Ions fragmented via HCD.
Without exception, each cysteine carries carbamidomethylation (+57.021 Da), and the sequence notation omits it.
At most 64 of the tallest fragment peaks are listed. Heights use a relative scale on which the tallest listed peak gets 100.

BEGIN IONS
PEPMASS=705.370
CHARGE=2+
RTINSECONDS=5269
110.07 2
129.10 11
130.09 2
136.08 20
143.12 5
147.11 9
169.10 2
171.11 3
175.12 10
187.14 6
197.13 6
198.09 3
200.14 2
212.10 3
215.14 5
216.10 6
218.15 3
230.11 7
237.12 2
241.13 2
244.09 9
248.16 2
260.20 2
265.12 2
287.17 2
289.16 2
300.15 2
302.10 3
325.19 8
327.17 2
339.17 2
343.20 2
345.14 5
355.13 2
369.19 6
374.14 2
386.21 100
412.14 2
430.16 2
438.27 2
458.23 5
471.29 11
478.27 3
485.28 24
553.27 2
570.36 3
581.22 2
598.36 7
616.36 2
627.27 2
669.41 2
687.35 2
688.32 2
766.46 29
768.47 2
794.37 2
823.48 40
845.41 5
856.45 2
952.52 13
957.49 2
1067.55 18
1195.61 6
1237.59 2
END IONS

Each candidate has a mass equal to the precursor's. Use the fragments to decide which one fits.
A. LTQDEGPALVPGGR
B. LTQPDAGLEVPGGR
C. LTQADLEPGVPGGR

The answer is A.

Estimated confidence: 99%
Explained peaks: [(386.21, "y4"), (823.48, "y9"), (766.46, "y8"), (485.28, "y5"), (1067.55, "y11"), (952.52, "y10"), (175.12, "y1"), (244.09, "int QD"), (325.19, "b3-H2O"), (598.36, "y6"), (230.11, "int TQ"), (1195.61, "y12"), (369.19, "y4-NH3"), (187.14, "a2"), (197.13, "b2-H2O"), (216.10, "int QD-CO"), (458.23, "b4"), (215.14, "b2"), (345.14, "int TQD"), (212.10, "int PGG"), (302.10, "int DEG"), (430.16, "int QDEG"), (669.41, "y7"), (169.10, "int PA"), (289.16, "y3"), (343.20, "b3"), (794.37, "b8-H2O")]